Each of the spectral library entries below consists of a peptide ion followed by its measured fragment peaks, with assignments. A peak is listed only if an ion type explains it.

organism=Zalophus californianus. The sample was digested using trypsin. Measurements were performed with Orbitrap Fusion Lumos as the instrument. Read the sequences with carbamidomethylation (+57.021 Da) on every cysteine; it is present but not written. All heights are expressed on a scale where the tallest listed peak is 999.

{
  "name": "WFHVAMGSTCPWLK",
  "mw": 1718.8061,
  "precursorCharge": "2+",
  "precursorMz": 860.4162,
  "ions": [[110.0712, 758, "imm. H"], [120.0808, 84, "imm. F"], [129.1024, 150, "y1-H2O"], [130.0863, 112, "y1-NH3"], [133.0432, 90, "imm. C(cam)"], [147.1131, 148, "y1"], [159.0919, 189, "imm. W"], [209.1403, 464, "int HV-CO"], [237.1355, 347, "int HV"], [256.1450, 251, "int PW-CO"], [260.1979, 176, "y2"], [284.1406, 310, "int PW"], [285.1372, 233, "int FH"], [306.1609, 103, "a2"], [308.1724, 89, "int HVA"], [384.2047, 100, "int FHV"], [397.2242, 102, "int PWL"], [444.1723, 81, "int CPW"], [453.2055, 206, "b3-H2O"], [471.2165, 999, "b3"], [542.2864, 78, "a4"], [543.3326, 652, "y4"], [570.2856, 137, "b4"], [641.3217, 124, "b5"], [703.3636, 107, "y5"], [804.4113, 72, "y6"], [1079.5089, 194, "y9"], [1150.5432, 547, "y10"], [1249.6139, 241, "y11"], [1386.6769, 72, "y12"]]
}
Posterior probability: 90%

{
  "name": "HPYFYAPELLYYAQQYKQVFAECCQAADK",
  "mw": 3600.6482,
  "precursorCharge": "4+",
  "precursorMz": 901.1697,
  "ions": [[101.0708, 147, "imm. Q"], [120.0808, 407, "imm. F"], [129.1023, 382, "y1-H2O"], [130.0863, 96, "y1-NH3"], [133.0431, 117, "imm. C(cam)"], [136.0758, 999, "imm. Y"], [147.1129, 195, "y1"], [199.1083, 119, "int PE-CO"], [200.1036, 127, "int AQ"], [227.1033, 376, "int PE"], [235.1194, 535, "b2"], [257.1256, 128, "int QQ"], [262.1406, 251, "y2"], [289.0979, 131, "int CQ"], [292.1671, 117, "int YK"], [299.1403, 205, "int YY-CO"], [311.1387, 102, "int YF"], [321.0702, 88, "int CC"], [327.1356, 116, "int YY"], [328.1625, 123, "int AQQ"], [333.1783, 249, "y3"], [340.1884, 170, "int PEL"], [360.1355, 92, "int CQA"], [363.1685, 85, "int YAQ"], [380.1756, 319, "b3-H2O"], [404.2162, 322, "y4"], [408.1936, 109, "int PYF"], [449.1294, 141, "int CCQ"], [491.2277, 125, "int YAQQ"], [515.2507, 109, "y5-NH3"], [520.1667, 92, "int CCQA"], [532.2743, 137, "y5"], [545.2518, 138, "b4"], [559.7728, 119, "b9^2+"], [616.3196, 123, "b10^2+"], [642.2974, 133, "int PYFYA"], [690.3079, 88, "b5-H2O"], [692.3078, 250, "y6"], [708.3177, 162, "b5"], [751.3615, 103, "a6"], [761.3452, 278, "b6-H2O"], [779.3573, 720, "b6"], [852.3398, 381, "y7"], [981.3859, 331, "y8"], [987.4433, 317, "y16^2+"], [1005.4532, 822, "b8"], [1052.4215, 492, "y9"], [1090.5425, 105, "a9"], [1100.5282, 188, "b9-H2O"], [1118.5385, 645, "b9"], [1199.4897, 483, "y10"], [1213.6105, 128, "b10-H2O"], [1231.6222, 378, "b10"], [1298.5603, 156, "y11"], [1394.6885, 136, "b11"], [1426.6213, 104, "y12"]]
}
Posterior probability: 99%

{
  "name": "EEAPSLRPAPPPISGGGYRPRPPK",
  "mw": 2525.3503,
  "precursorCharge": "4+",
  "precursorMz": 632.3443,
  "ions": [[136.0762, 136, "imm. Y"], [231.0987, 136, "a2"], [241.0833, 142, "b2-H2O"], [249.1614, 107, "y4^2+"], [259.0938, 146, "b2"], [341.2202, 75, "y3"], [493.6146, 122, "y14^3+"], [586.3225, 143, "y11^2+"], [594.3743, 69, "y5"], [622.3701, 153, "int PSLRPA"], [642.8644, 101, "y12^2+"], [682.8806, 59, "y13-NH3^2+"], [691.3915, 765, "y13^2+"], [700.7366, 185, "y20^3+"], [731.4053, 93, "y14-NH3^2+"], [733.0867, 631, "y21^3+"], [733.4208, 999, "y21^3+ 13C"], [739.9184, 495, "y14^2+"], [756.7652, 365, "y22^3+"], [757.0995, 623, "y22^3+ 13C"], [765.3896, 81, "b7-H2O"], [788.4463, 245, "y15^2+"], [872.4889, 132, "y17^2+"], [933.4830, 418, "b9-H2O"]]
}
Posterior probability: 99%

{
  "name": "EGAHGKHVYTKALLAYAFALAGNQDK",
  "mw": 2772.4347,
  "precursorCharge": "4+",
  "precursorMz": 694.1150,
  "ions": [[101.0707, 94, "imm. Q"], [110.0711, 72, "imm. H"], [120.0806, 805, "imm. F"], [129.1020, 88, "y1-H2O"], [136.0756, 590, "imm. Y"], [147.1127, 77, "y1"], [157.1336, 159, "int AL-CO"], [185.1284, 130, "int AL"], [191.1182, 118, "int AF-CO"], [207.1130, 133, "int AY-CO"], [219.1131, 147, "int AF"], [235.1086, 125, "int AY"], [243.1097, 62, "int NQ"], [262.1403, 108, "y2"], [372.1869, 93, "y3-H2O"], [373.1749, 108, "y3-NH3"], [390.1999, 74, "y3"], [504.2432, 93, "y4"], [561.2657, 797, "y5"], [580.2853, 61, "b6"], [604.3259, 58, "b17^3+"], [615.2772, 67, "y6-NH3"], [631.3313, 88, "b12-H2O^2+"], [632.3030, 999, "y6"], [640.3384, 64, "b12^2+"], [687.8712, 64, "b13-H2O^2+"], [696.8729, 133, "b13^2+"], [699.3353, 79, "b7-H2O"], [745.3874, 635, "y7"], [753.4144, 90, "b14^2+"], [779.9293, 73, "b15-H2O^2+"], [788.9396, 173, "b15^2+"], [799.4031, 63, "y8-NH3"], [816.4239, 531, "b8"], [861.4606, 105, "b16-H2O^2+"], [870.4658, 91, "b16^2+"], [896.9885, 86, "b17-H2O^2+"], [905.9885, 223, "b17^2+"], [906.4883, 301, "b17^2+ 13C"], [963.4911, 233, "y9"], [979.5053, 88, "b18^2+"], [1006.5242, 62, "b19-NH3^2+"], [1015.0485, 69, "b19^2+"], [1034.5371, 86, "y10"]]
}
Posterior probability: 99%